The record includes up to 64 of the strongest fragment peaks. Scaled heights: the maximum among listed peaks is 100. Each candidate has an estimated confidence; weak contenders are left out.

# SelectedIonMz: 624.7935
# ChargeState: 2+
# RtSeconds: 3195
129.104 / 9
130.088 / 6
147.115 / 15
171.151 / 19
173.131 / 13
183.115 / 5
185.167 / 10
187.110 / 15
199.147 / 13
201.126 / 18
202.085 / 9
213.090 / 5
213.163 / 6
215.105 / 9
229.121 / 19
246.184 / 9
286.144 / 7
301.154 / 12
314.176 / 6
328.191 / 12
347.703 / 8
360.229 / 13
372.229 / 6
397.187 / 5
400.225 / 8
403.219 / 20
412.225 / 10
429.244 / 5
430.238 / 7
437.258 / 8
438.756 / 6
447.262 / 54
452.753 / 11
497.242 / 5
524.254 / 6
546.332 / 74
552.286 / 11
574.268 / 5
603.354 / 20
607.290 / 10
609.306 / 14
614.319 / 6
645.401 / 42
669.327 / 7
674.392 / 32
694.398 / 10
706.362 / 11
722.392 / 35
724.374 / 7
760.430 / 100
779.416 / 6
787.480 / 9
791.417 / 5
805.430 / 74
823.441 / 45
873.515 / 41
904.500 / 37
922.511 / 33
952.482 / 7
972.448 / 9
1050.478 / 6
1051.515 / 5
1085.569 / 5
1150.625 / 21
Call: TPDYMFEFAK
Assignment confidence: 0.90
PTMs: none
Elemental formula: C59H81N11O17S
Monoisotopic mass: 1247.5533 Da
Explained intensity: 5%
Cleavages seen: 3 of 9
Observed mass: 1247.572 Da
Order not shown by the fragments: D3-A9
Interpreted peaks:
130.088 y1-NH3
147.115 y1
201.126 y2-NH3
286.144 a3
574.268 y9(2+)
1050.478 y8

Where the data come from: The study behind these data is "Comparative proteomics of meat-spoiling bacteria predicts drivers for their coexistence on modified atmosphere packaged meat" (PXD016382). The sample: material: bacterial cells; medium: meat simulation medium; time: exponential growth phase. Peptides were produced with trypsin as the protease. MS/MS on Q Exactive HF-X, fragmentation by HCD.